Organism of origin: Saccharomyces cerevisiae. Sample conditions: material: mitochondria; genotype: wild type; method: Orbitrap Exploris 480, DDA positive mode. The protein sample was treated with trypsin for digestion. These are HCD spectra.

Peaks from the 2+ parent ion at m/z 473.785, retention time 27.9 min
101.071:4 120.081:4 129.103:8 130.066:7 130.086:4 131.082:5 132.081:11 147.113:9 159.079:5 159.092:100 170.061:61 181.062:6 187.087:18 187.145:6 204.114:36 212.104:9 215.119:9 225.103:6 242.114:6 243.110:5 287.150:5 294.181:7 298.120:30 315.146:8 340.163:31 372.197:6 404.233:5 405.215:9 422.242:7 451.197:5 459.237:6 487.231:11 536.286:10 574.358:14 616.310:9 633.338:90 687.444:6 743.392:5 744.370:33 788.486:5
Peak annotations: 147.113 y1 +K, 574.358 y5, 687.444 y6 +L, 788.486 y7 +T, 159.079 b2 +GT, 129.103 y1-H2O, 130.086 y1-NH3, 242.114 b3-H2O, 131.082 a2, 101.071 imm(Q)
Top candidate: GTTLSLVQK (prob. 90%)
Modifications: none
Elemental formula: C41H75N11O14
Share of listed intensity explained: 11%
Bonds covered: 4 of 8
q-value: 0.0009
Precursor neutral mass: 945.555 Da
Order not shown by the fragments: G1-T2, S5-Q8